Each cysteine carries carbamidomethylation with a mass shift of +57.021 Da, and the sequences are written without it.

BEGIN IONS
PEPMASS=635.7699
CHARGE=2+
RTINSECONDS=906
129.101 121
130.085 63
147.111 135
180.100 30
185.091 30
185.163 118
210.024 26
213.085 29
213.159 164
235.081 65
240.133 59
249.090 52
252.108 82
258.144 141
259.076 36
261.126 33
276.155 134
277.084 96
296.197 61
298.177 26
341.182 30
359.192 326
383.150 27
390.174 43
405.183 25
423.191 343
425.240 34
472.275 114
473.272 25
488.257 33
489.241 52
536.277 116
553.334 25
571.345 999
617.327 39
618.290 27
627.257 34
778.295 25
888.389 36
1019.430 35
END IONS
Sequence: NHMHEEMSQK [very likely, 90%]
Molecular formula: C50H79N17O18S2
Precursor error: +1.7 ppm
Matched intensity: 20%
Backbone bonds with an ion: 4 of 9
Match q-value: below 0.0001
Source protein: Sarcoplasmic/endoplasmic reticulum calcium ATPase 3 (ATP2A3, Q93084)
Taxon: Homo sapiens
Order not fixed by the main ion series: N1-H2, H4-E6, M7-Q9
Fragment annotation: 147.111: y1, 888.389: y7, 1019.430: y8, 252.108: b2, 383.150: b3, 778.295: b6, 129.101: y1-H2O, 130.085: y1-NH3, 258.144: y2-NH3, 235.081: b2-NH3, 627.257: parent-NH3²⁺

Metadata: The biological source of the sample is Homo sapiens. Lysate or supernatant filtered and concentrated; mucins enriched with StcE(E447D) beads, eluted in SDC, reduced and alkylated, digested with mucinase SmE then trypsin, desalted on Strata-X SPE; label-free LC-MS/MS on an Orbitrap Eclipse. Digestion enzyme: trypsin. The instrument was Orbitrap Eclipse, and the fragmentation method was HCD.